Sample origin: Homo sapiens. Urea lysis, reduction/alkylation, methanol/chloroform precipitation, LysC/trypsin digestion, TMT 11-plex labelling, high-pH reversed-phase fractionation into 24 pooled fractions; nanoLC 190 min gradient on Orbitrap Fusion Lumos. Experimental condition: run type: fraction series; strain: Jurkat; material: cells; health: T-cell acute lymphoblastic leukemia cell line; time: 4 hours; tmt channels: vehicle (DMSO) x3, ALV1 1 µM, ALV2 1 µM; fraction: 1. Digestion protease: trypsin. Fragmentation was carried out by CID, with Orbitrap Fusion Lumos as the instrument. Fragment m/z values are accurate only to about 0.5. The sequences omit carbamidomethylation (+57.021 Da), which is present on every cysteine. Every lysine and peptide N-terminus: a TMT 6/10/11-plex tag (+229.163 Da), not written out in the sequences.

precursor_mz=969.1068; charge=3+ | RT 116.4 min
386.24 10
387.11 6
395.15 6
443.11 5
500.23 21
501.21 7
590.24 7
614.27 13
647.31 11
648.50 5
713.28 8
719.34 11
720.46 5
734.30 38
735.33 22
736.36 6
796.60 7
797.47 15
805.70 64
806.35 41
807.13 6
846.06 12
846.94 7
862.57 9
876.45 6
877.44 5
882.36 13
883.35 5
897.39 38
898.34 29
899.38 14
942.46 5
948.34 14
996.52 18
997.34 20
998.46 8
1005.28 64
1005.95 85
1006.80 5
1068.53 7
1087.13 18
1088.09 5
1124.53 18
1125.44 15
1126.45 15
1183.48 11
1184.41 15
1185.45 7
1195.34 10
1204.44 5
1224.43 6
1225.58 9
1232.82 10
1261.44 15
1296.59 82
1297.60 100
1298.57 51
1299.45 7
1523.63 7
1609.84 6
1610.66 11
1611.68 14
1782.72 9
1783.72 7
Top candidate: CTVEYGEDLPECVQVYSM(ox)GGPNR 0.99
Mods: oxidation on M18 | Calculated monoisotopic mass: 2904.2931 Da | Matched intensity: 42% | Bonds covered: 13 of 22 | Source protein: DNA (cytosine-5)-methyltransferase 1 (DNMT1, P26358) | Protein positions: 1060-1082 | Organism: Homo sapiens | Stretches of unproven order: C1-V3, Y5-E7, P10-V13, P21-R23
Peak annotations: y3 (386.24); y4 (443.11); y5 (500.23); y6 (647.31); y7 (734.30); y8 (897.39); y9 (996.52); y10 (1124.53); y14 (1609.84); y14 2+ (805.70); b3 (590.24); b4 (719.34); b7 (1068.53); b8 (1183.48); b9 (1296.59); b15 2+ (1005.28); b5 or b13-H2O 2+ (882.36); y5 13C (501.21); y6 13C (648.50); b4 13C (720.46); y7 13C (735.33); y10 13C (1125.44)